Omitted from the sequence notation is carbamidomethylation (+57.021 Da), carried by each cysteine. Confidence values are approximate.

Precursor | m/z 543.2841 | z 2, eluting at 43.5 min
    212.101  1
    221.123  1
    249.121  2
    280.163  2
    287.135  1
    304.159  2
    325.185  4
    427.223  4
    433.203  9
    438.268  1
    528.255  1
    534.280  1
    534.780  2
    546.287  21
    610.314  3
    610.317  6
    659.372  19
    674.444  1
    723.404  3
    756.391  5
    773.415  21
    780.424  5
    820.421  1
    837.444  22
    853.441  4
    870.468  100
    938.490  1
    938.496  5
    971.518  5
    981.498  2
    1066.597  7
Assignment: FTGGLTNTFK
P(correct): 0.50
Other possibilities: FTGGITNTFK, probability 0.50
Mass alone cannot separate the I and L versions.
Peak identities (best match): 249.121 is b2+ | 534.280 is precursor-H2O++ | 534.780 is precursor-H2O++ iso1 | 610.317 is y5+ | 723.404 is y6+ | 780.424 is y7+ | 820.421 is y8-NH3+ | 837.444 is y8+ | 938.496 is y9+

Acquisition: The biological source of the sample is Flavobacterium johnsoniae. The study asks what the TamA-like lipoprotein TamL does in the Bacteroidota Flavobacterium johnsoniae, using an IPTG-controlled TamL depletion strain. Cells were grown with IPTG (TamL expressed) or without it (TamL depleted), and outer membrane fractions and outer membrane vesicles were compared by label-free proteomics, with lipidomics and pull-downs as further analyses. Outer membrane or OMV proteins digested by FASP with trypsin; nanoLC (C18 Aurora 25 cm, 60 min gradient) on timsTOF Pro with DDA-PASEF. The sample: medium: CYE medium. The enzyme used for digestion was trypsin. Spectra were acquired on timsTOF Pro.